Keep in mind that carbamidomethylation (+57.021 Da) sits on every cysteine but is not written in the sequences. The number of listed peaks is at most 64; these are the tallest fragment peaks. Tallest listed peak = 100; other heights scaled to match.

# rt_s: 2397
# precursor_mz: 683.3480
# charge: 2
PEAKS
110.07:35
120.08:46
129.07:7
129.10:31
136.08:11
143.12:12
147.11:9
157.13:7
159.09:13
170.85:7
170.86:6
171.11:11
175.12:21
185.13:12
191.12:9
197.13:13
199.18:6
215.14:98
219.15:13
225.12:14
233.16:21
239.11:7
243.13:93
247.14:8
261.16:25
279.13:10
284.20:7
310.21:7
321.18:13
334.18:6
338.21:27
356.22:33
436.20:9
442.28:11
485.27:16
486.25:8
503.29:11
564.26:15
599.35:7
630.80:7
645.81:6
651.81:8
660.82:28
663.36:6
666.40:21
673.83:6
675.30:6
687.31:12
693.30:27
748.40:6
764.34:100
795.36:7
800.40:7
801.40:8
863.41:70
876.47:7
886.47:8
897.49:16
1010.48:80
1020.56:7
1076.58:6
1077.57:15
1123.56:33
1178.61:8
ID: EIIFVAEQDSSK
P(correct): 99%
Lower-ranked matches: nothing close
Theoretical neutral mass: 1364.6824 Da
Mass error: -0.7 ppm
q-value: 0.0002
Source protein: Dolichyl-diphosphooligosaccharide--protein glycosyltransferase subunit 2 (PSYICH_LOCUS5376, A0A9P0CQR2)
Taxon: Psylliodes chrysocephalus
Observed mass: 1364.681 Da
Residues whose order the peaks leave open: E1-I2
Annotated peaks: 120.08 is F immonium, 129.10 is y1-H2O, 143.12 is internal VA-CO, 147.11 is y1, 171.11 is internal VA, 215.14 is a2, 219.15 is internal FV-CO, 225.12 is b2-H2O, 233.16 is internal IF-CO, 243.13 is b2, 247.14 is internal FV, 261.16 is internal IF, 321.18 is y3, 338.21 is b3-H2O, 356.22 is b3, 436.20 is y4, 485.27 is b4-H2O, 503.29 is b4, 564.26 is y5, 675.30 is y6-H2O, 693.30 is y6, 764.34 is y7, 863.41 is y8, 1010.48 is y9, 1123.56 is y10

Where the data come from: Origin (species): Psylliodes chrysocephalus. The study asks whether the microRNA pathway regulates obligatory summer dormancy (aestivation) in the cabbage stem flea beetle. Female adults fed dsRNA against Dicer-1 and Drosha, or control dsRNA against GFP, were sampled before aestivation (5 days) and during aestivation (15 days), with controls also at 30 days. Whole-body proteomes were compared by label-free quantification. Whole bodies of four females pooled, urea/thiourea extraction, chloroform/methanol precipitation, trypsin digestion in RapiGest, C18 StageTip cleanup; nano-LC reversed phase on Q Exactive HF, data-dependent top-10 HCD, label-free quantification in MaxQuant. Experimental condition: material: whole body, adult females (pool of 4). Proteolysis: trypsin. The spectra were recorded with HCD fragmentation.